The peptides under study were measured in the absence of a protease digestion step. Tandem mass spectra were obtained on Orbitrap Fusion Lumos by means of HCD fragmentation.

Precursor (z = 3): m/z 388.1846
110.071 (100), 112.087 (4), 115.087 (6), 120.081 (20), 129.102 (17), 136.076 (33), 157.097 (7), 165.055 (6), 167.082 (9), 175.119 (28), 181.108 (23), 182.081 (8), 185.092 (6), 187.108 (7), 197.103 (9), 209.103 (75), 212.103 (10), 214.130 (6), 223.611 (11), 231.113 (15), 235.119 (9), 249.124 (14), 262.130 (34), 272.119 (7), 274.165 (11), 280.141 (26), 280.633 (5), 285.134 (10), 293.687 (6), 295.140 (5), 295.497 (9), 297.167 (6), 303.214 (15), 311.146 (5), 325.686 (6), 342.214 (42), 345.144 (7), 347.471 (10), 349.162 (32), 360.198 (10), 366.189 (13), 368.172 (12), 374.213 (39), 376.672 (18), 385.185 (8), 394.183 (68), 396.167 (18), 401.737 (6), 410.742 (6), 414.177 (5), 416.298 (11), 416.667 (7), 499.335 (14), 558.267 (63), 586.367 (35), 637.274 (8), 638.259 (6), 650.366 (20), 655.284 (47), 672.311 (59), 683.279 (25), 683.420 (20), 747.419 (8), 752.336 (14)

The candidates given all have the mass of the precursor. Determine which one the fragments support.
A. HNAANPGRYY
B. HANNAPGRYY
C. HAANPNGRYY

C, namely HAANPNGRYY.

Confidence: 0.99
Peak assignments: 182.081 -> y1, 345.144 -> y2, 558.267 -> y4, 672.311 -> y5, 385.185 -> y6^2, 295.140 -> y7^3, 209.103 -> b2, 280.141 -> b3, 394.183 -> b4, 655.284 -> y5-NH3, 752.336 -> y6-NH3, 376.672 -> y6-NH3^2, 262.130 -> b3-H2O, 181.108 -> a2, 366.189 -> a4, 212.103 -> internal NP, 214.130 -> internal GR, 110.071 -> imm H, 112.087 -> imm R-NH3, 136.076 -> imm Y